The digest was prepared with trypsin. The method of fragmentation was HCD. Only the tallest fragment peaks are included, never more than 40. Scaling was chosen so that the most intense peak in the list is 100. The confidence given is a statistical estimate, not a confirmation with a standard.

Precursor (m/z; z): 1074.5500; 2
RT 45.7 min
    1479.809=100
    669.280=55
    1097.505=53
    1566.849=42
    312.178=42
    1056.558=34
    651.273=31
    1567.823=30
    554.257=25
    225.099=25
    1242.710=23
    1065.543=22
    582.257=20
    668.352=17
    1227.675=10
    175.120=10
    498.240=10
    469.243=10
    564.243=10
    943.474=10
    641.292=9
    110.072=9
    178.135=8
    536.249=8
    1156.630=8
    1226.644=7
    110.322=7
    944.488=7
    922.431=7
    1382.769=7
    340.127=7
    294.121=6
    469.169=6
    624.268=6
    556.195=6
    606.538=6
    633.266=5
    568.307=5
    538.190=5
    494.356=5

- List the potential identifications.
  IEDSHSPGVAVIQFAVGEHR [0.99]

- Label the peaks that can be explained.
  1479.809,y14
669.280,b6
1566.849,y15
312.178,y2
1056.558,y9
651.273,b6-H2O
554.257,a5
225.099,int(SH)
1065.543,precursor-H2O 2+
582.257,b5
668.352,y6
175.120,y1
498.240,y4
564.243,b5-H2O
943.474,y8
641.292,a6
110.072,immonium H
1226.644,y11
944.488,y18-H2O 2+
922.431,b9
1382.769,y13
340.127,int(DSH)
469.169,int(EDSH)

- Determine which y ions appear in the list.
  y1, y2, y4, y6, y8, y9, y11, y13, y14 and y15.